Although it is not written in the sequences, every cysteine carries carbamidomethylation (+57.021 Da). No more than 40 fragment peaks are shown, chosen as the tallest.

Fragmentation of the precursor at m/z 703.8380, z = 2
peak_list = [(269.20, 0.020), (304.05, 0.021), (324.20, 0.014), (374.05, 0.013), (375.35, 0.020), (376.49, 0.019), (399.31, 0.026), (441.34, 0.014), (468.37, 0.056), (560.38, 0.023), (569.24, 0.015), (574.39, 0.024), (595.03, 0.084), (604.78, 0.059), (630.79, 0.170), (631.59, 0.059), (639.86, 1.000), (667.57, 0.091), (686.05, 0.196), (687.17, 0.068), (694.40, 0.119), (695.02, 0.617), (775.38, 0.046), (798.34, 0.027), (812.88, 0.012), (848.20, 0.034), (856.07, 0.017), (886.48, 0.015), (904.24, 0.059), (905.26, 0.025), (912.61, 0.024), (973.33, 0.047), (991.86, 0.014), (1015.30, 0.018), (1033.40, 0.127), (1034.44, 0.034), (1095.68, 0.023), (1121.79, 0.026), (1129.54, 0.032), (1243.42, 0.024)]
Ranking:
1) ERICSEEERAK	0.99
Modifications: only the fixed ones
Monoisotopic mass: 1405.6620 Da
Precursor mass error: -0.4 ppm
Backbone bonds with an ion: 5 of 10
Source protein: MICOS complex subunit MIC19 (CHCHD3, Q9NX63)
Species: Homo sapiens
Neutral mass: 1405.661 Da
Order taken from the database: E1-I3, C4-E6, A10-K11
Peak identities:
695.02	prec-H2O++
630.79	b10++ or y10-H2O++
1033.40	b8+
595.03	b9++
904.24	b7+
775.38	b6+
1034.44	b8+ isotope
399.31	b3+
905.26	b7+ isotope
1243.42	b10-NH3+
269.20	b2-NH3+

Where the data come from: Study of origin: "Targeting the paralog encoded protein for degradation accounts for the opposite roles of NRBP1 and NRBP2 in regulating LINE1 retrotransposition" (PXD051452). Origin (species): Homo sapiens. Recorded for this sample: strain: MCF-7; material: cells; extract: immunoprecipitate, in-gel trypsin digest. Enzyme: trypsin. Fragment tolerance: 0.5 m/z.